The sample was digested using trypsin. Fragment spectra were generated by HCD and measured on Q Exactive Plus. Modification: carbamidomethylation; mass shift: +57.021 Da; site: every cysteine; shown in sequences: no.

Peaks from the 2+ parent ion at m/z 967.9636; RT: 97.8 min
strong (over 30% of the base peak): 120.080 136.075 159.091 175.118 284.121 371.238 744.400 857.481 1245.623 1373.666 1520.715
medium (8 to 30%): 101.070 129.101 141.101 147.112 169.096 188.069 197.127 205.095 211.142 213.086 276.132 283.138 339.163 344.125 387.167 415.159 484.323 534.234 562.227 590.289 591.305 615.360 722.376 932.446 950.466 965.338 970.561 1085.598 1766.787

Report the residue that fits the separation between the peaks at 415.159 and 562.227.
Gap: 147.068 | Match: phenylalanine (F) | Residue mass: 147.068

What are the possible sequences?
APDMFQCDLLEMLPVR (very high, 99%)

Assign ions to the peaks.
imm. Q = 101.070 | imm. F = 120.080 | a2 = 141.101 | b2 = 169.096 | y1 = 175.118 | int(PV) = 197.127 | int(LP) = 211.142 | int(PD) = 213.086 | int(FQ) = 276.132 | b3 = 284.121 | int(PDM) = 344.125 | y3 = 371.238 | a4 = 387.167 | b4 = 415.159 | y4 = 484.323 | a5 = 534.234 | b5 = 562.227 | y5 = 615.360 | y6 = 744.400 | y7 = 857.481 | y15(2+) = 932.446 | b8 = 965.338 | y8 = 970.561 | y9 = 1085.598 | y10 = 1245.623 | y11 = 1373.666 | y14 = 1766.787

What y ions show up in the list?
y1, y3, y4, y5, y6, y7, y8, y9, y10, y11, y14 and y15.

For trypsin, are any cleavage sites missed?
None.

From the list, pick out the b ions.
b2, b3, b4, b5 and b8.